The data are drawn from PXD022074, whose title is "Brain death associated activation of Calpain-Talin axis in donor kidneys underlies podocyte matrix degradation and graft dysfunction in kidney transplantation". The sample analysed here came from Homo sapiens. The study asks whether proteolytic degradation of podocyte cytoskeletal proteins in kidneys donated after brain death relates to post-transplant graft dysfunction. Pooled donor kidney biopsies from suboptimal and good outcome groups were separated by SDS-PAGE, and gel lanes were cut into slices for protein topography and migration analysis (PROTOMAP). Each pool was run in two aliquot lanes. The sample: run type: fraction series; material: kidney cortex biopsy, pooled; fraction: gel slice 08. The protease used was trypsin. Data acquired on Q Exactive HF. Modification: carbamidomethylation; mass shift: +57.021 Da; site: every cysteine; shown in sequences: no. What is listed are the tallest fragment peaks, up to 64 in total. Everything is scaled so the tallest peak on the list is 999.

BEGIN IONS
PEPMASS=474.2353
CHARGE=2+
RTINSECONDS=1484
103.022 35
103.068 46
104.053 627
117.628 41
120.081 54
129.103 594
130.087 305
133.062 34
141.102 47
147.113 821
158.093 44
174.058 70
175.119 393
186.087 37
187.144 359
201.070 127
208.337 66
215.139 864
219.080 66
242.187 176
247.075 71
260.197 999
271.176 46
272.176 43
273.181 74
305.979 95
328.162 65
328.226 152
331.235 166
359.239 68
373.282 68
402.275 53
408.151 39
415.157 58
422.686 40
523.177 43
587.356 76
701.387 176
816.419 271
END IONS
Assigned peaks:
mz,ion
104.053,immonium M
129.103,y1-H2O+
130.087,y1-NH3+
147.113,y1+
158.093,int(NA-CO)
186.087,int(NA)
219.080,a2+
242.187,y2-H2O+
247.075,b2+
260.197,y2+
328.162,int(NAAA)
331.235,y3+
402.275,y4+
415.157,int(DNNA)
587.356,y6+
701.387,y7+
816.419,y8+
Peptide call: MDNNAAAIK, high, 99%
Mods: none
Calculated monoisotopic mass: 946.4542 Da
Mass error: +1.9 ppm
Share of listed intensity explained: 62%
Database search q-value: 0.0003
Species: Homo sapiens
Order taken from the database: N4-A5